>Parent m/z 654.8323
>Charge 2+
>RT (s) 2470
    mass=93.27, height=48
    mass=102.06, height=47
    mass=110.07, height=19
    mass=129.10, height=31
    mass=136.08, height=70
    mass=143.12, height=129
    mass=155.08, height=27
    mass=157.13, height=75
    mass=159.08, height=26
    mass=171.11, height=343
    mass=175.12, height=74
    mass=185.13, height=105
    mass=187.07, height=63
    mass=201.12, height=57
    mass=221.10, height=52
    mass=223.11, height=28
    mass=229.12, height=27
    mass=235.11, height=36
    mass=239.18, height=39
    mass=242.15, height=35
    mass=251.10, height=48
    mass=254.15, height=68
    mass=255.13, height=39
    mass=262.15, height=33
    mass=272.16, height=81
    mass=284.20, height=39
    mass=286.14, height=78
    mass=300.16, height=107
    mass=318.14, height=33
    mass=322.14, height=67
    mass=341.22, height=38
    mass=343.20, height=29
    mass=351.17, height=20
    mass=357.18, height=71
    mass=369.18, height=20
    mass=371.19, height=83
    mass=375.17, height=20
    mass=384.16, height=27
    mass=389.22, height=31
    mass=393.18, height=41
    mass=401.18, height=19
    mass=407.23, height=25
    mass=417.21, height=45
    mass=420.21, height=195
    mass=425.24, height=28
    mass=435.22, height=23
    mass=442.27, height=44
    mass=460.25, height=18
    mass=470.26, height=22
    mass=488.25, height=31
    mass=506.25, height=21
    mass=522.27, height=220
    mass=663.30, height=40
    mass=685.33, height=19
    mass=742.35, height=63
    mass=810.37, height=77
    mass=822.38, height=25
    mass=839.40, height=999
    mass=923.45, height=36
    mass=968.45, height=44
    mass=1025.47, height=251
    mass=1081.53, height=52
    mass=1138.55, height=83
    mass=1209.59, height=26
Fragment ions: 839.40: y7; 171.11: b2; 1025.47: y9; 522.27: y4; 420.21: y7++; 143.12: a2; 300.16: internal LGE; 185.13: internal AL; 1138.55: y10; 371.19: internal ALGE; 157.13: internal AL-CO; 175.12: y1; 136.08: immonium Y; 187.07: internal GE; 742.35: y6; 251.10: internal SY; 102.06: immonium E; 442.27: a5; 968.45: y8; 284.20: b3; 341.22: b4; 242.15: internal ALG; 318.14: internal PGY; 223.11: internal SY-CO; 155.08: internal PG; 159.08: internal GE-CO; 1209.59: y11; 822.38: y7-NH3; 470.26: b5; 685.33: y5
First choice: VALGEPGYPSYR
Conf.: confident
Not ruled out: n/a
PTMs: none | Calculated monoisotopic mass: 1307.6510 Da | Mass error: -0.7 ppm | Explained intensity: 71% | Backbone bonds with an ion: 9 of 11 | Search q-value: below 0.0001 | Source protein: Aminotransferase (Pden_1818, A1B321) | Measured neutral mass: 1307.650 Da | Order not fixed by the main ion series: P9-Y11

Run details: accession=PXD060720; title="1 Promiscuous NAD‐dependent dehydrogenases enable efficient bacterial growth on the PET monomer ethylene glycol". The material is from Paracoccus denitrificans SD1. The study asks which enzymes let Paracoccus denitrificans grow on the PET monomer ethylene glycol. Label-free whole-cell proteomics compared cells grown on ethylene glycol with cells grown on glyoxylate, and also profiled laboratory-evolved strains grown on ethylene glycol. Sample details: material: cells. Proteins were proteolysed with trypsin. Peptides were fragmented with HCD and the spectra were recorded on Orbitrap Exploris 480.